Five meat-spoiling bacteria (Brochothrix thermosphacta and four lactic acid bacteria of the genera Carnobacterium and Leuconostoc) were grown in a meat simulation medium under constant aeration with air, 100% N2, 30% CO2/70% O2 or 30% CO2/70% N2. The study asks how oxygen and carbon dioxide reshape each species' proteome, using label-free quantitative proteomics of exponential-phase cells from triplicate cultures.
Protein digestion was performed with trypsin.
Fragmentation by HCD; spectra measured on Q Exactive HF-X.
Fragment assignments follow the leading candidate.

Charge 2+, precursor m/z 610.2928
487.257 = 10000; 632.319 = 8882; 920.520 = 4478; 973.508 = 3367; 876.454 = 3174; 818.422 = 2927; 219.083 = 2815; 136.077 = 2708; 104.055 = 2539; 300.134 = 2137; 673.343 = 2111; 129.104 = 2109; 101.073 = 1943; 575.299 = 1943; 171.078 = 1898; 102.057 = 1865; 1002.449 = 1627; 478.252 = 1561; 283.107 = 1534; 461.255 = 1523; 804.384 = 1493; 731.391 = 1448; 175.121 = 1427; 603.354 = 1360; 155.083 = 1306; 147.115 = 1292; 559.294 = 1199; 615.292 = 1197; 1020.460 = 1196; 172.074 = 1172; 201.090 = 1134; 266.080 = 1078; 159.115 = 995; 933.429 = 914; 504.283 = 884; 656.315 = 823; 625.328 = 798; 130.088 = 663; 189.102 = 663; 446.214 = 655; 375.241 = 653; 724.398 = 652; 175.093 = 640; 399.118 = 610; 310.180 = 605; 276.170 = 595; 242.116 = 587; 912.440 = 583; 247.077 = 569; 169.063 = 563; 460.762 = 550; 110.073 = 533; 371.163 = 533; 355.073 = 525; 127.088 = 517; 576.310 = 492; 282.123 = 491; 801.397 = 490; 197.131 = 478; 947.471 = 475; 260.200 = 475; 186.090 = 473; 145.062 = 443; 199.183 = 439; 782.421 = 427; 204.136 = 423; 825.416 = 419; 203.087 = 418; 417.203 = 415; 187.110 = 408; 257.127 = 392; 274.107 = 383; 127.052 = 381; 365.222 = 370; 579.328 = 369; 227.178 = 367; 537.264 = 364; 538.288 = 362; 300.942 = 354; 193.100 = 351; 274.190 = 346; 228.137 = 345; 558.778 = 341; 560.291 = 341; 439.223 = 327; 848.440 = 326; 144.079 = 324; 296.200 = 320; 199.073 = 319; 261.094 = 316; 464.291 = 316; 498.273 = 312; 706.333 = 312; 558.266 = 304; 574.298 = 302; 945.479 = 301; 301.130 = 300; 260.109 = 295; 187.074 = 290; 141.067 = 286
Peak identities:
175.12	y_1 +R
274.19	y_2 +V
375.24	y_3 +T
504.28	y_4 +E
603.35	y_5 +V
876.45	y_8 +GSE
973.51	y_9 +P
487.26	y_9^2
247.08	b_2 +DM
478.25	y_9-H2O^2
219.08	a_2
242.12	internal-PGS
274.11	internal-GSE
371.16	internal-PGSE
102.06	imm E
104.06	imm M
Proposed sequence: DMPGSEVETVR
Match probability: 99%
Mods: none
Elemental formula: C49H82N14O20S
Theoretical neutral mass: 1218.5551 Da
Share of listed intensity explained: 30%
Bond coverage: 7 of 10
Protein's organism: Leuconostoc gasicomitatum
Order not fixed by the main ion series: D1-M2, G4-E6